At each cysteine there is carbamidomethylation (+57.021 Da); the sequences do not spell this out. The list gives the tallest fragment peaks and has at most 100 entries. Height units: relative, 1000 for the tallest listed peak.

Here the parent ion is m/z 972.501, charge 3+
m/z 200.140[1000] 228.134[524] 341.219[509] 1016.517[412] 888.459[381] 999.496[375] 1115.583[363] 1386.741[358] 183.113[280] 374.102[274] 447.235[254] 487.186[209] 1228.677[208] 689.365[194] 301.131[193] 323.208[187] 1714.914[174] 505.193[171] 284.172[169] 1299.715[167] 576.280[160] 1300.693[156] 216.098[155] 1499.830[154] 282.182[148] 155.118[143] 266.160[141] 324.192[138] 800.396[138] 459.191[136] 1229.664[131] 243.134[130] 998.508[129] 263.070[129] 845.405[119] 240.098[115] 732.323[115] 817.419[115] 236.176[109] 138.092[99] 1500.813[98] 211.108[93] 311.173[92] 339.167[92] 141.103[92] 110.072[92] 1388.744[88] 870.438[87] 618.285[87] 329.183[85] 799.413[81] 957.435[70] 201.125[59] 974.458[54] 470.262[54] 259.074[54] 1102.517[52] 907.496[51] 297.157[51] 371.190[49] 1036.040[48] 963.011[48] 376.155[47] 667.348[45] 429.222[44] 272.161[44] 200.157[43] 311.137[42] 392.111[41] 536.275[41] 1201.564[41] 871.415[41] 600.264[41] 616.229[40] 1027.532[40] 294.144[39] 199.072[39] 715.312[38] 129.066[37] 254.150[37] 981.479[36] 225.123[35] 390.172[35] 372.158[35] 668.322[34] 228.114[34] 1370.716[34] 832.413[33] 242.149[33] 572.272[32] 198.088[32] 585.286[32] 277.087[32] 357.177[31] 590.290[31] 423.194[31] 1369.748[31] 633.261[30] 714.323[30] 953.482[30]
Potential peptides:
1) NLLEM[Oxidation]DIEQVSQLSALVQAQLEYHK, firm
Formula: C127H207N33O43S; Calculated monoisotopic mass: 2914.4746 Da; From protein: Endophilin-A1 (SH3GL2, Q99962); Taxon: Homo sapiens
Marked peaks: 110.07: imm(H); 183.11: int. LS-H2O; 198.09: int. SQ-H2O; 200.14: a_2; 201.13: int. LS; 211.11: b_2-NH3; 216.10: int. SQ; 225.12: int. LE-H2O; 228.13: b_2; 242.15: int. QL; 243.13: int. LE; 254.15: int. LSA-H2O; 259.07: int. EM[Oxidation]-H2O; 263.07: int. M[Oxidation]D; 266.16: y_2-H2O; 272.16: int. LSA; 277.09: int. EM[Oxidation]; 284.17: y_2; 301.13: int. YH; 311.17: int. SQL-H2O; 323.21: b_3-H2O; 324.19: b_3-NH3; 329.18: int. SQL; 339.17: int. EQV-H2O; 341.22: b_3; 357.18: int. EQV; 371.19: int. IEQ; 372.16: int. LEM[Oxidation]-H2O; 374.10: int. EM[Oxidation]D-H2O; 376.16: int. M[Oxidation]DI; 390.17: int. LEM[Oxidation]; 392.11: int. EM[Oxidation]D; 429.22: y_3-H2O; 447.24: y_3; 470.26: b_4; 505.19: int. LEM[Oxidation]D; 576.28: y_4; 600.26: b_5-NH3; 668.32: b_6-CH4SO; 689.37: y_5; 714.32: b_6-H2O; 732.32: b_6; 799.41: y_6-H2O; 800.40: y_6-NH3; 817.42: y_6; 845.41: b_7; 870.44: y_7-H2O; 888.46: y_7; 907.50: y_16++; 957.44: b_8-NH3; 963.01: y_17-NH3++; 974.46: b_8; 998.51: y_8-H2O; 999.50: y_8-NH3; 1016.52: y_8; 1027.53: y_18-NH3++; 1036.04: y_18++; 1102.52: b_9; 1115.58: y_9; 1201.56: b_10; 1228.68: y_10; 1299.72: y_11; 1386.74: y_12; 1499.83: y_13; 1714.91: y_15

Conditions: Sample species: Homo sapiens. Fragmentation by HCD.